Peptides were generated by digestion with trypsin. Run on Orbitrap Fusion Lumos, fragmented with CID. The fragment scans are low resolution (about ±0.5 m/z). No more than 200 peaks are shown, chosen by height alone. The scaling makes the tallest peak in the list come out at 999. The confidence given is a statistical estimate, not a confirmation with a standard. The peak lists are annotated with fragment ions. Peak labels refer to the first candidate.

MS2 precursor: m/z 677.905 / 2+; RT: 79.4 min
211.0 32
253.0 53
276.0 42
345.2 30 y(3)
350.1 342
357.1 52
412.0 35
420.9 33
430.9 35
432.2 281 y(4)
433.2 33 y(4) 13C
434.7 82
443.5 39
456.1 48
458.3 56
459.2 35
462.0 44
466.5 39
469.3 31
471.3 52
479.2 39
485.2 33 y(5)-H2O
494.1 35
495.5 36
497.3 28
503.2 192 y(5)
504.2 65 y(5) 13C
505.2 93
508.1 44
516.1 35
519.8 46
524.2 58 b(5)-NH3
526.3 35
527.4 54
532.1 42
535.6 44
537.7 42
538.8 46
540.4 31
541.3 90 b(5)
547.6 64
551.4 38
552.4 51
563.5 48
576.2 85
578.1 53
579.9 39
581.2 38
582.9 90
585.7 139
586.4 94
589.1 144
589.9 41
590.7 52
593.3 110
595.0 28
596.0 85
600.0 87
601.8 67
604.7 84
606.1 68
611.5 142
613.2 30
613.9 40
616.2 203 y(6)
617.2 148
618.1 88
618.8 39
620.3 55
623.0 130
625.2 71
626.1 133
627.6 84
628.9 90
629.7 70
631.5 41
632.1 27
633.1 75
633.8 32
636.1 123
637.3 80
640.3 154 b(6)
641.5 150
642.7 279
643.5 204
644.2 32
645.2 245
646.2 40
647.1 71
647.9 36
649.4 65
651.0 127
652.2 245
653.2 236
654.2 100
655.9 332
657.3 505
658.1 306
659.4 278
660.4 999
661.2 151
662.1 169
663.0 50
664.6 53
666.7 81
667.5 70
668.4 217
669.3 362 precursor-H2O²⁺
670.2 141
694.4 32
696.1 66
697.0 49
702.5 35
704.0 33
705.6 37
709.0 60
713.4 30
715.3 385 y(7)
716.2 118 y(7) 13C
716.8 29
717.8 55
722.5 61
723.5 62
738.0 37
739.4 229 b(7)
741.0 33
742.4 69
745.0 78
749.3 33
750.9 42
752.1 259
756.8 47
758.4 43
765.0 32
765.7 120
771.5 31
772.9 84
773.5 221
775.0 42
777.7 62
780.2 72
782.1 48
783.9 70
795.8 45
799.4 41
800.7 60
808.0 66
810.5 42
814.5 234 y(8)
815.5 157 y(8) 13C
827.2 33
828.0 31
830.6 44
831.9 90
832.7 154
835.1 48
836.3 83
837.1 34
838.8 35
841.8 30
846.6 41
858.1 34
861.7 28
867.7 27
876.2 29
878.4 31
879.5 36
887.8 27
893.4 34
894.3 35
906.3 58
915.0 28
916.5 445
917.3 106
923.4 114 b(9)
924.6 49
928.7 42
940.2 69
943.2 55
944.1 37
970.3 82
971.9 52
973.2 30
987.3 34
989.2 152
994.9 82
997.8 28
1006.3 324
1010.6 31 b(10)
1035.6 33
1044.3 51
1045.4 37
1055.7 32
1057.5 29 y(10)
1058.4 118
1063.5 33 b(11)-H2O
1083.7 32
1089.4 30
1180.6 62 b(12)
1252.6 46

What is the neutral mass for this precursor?
1353.795 Da, calculated as (m/z − 1.00728) × 2.

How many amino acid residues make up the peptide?
13 residues in total.

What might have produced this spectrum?
1. LALNEVVIASAVR	99%